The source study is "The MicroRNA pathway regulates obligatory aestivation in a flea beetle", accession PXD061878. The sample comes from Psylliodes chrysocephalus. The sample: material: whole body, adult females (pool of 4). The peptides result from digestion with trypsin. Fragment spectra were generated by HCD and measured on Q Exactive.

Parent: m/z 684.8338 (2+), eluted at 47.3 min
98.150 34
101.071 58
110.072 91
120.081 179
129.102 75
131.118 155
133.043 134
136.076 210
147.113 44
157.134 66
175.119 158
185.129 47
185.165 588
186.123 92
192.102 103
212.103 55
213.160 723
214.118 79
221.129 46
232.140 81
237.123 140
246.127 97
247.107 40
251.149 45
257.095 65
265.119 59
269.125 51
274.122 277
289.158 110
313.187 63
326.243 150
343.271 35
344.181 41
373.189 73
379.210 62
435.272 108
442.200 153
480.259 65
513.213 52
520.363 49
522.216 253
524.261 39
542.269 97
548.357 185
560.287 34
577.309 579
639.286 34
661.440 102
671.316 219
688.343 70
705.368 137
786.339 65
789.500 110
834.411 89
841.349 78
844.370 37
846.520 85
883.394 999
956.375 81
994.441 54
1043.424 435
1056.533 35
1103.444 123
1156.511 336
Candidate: LVIC[Carbamidomethyl]PDEGFYR
Probability: 0.99
PTMs: carbamidomethylation on C4 | Formula: C62H93N15O18S | Precursor mass error: -1.0 ppm | Explained intensity: 58% | Backbone bonds with an ion: 7 of 10 | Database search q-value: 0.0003 | Neutral mass: 1367.653 Da | Residues the ladder does not order: L1-V2, G8-Y10
Marked peaks:
98.150 34 ?
101.071 58 ?
110.072 91 ?
120.081 179 imm. F
129.102 75 ?
131.118 155 ?
133.043 134 imm. C(cam)
136.076 210 imm. Y
147.113 44 ?
157.134 66 ?
175.119 158 y_1
185.129 47 ?
185.165 588 a_2
186.123 92 ?
192.102 103 ?
212.103 55 ?
213.160 723 b_2
214.118 79 ?
221.129 46 ?
232.140 81 ?
237.123 140 ?
246.127 97 IC[Carbamidomethyl]-CO internal
247.107 40 ?
251.149 45 ?
257.095 65 ?
265.119 59 ?
269.125 51 ?
274.122 277 IC[Carbamidomethyl] internal
289.158 110 ?
313.187 63 ?
326.243 150 b_3
343.271 35 ?
344.181 41 ?
373.189 73 VIC[Carbamidomethyl] internal
379.210 62 ?
435.272 108 ?
442.200 153 y_7++
480.259 65 ?
513.213 52 y_8-H2O++
520.363 49 ?
522.216 253 y_8++
524.261 39 y_4-H2O
542.269 97 y_4
548.357 185 ?
560.287 34 ?
577.309 579 ?
639.286 34 ?
661.440 102 ?
671.316 219 y_5
688.343 70 ?
705.368 137 ?
786.339 65 y_6
789.500 110 ?
834.411 89 ?
841.349 78 ?
844.370 37 ?
846.520 85 ?
883.394 999 y_7
956.375 81 ?
994.441 54 ?
1043.424 435 y_8
1056.533 35 ?
1103.444 123 ?
1156.511 336 y_9